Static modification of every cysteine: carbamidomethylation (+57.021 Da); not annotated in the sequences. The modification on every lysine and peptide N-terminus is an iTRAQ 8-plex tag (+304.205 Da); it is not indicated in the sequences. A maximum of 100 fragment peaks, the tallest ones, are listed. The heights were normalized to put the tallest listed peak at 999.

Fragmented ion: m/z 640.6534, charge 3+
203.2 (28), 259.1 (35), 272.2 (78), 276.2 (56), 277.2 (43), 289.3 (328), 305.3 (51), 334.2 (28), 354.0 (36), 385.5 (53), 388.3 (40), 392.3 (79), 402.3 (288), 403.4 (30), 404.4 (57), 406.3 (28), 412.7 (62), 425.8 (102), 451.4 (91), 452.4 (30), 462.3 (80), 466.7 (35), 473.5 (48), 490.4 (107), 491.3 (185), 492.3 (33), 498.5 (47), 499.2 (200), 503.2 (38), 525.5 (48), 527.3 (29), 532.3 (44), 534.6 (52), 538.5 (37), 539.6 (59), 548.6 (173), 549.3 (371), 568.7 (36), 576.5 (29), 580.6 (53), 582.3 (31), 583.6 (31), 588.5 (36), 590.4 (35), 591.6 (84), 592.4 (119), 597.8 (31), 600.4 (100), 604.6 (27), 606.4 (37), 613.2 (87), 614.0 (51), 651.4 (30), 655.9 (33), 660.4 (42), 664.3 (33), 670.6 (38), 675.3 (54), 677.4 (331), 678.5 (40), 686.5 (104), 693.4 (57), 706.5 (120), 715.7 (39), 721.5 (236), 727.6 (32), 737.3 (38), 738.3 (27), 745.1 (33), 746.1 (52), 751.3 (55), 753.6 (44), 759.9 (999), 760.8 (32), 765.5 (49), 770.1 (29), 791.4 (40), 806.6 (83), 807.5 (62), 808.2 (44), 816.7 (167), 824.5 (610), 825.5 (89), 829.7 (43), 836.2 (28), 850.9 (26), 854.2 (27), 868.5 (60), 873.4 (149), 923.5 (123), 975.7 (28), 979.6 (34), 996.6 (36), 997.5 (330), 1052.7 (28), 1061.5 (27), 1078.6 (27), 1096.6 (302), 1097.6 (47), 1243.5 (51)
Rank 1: SVTEM[Oxidation]EVM[Oxidation]QFLNR, confident, 99%
Modifications: oxidation on M5 and oxidation on M8
Mass error: -2.7 ppm
Share of listed intensity explained: 67%
Backbone bonds with an ion: 12 of 12
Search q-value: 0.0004
Protein match: Telomerase protein component 1 (Tep1, O08653)
Neutral mass: 1918.938 Da
Residues whose order the peaks leave open: none
Peak labels: 759.9 -> b10 2+, 824.5 -> y6, 549.3 -> y4, 677.4 -> y5, 997.5 -> b6, 289.3 -> y2, 1096.6 -> b7, 402.3 -> y3, 721.5 -> b4, 499.2 -> b6 2+, 491.3 -> b2, 548.6 -> b7 2+, 816.7 -> b11 2+, 873.4 -> b12 2+, 923.5 -> y7, 706.5 -> y11-H2O 2+, 592.4 -> b3, 490.4 -> b6-H2O 2+, 686.5 -> b9 2+, 600.4 -> y9 2+, 825.5 -> y6 13C, 462.3 -> y7 2+, 392.3 -> b1, 272.2 -> y2-NH3, 868.5 -> b5, 1097.6 -> b7 13C, 532.3 -> y4-NH3, 660.4 -> y5-NH3, 678.5 -> y5 13C, 492.3 -> b2 13C, 403.4 -> y3 13C, 1078.6 -> b7-H2O

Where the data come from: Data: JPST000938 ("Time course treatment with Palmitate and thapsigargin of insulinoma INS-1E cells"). The material is from Rattus rattus. The sample: material: INS-1E insulinoma cells; strain: INS-1E. Proteins were digested with trypsin. Instrument used: LTQ Orbitrap Velos. Fragmentation used: CID. Fragment masses are of low resolution, good to about 0.5 m/z.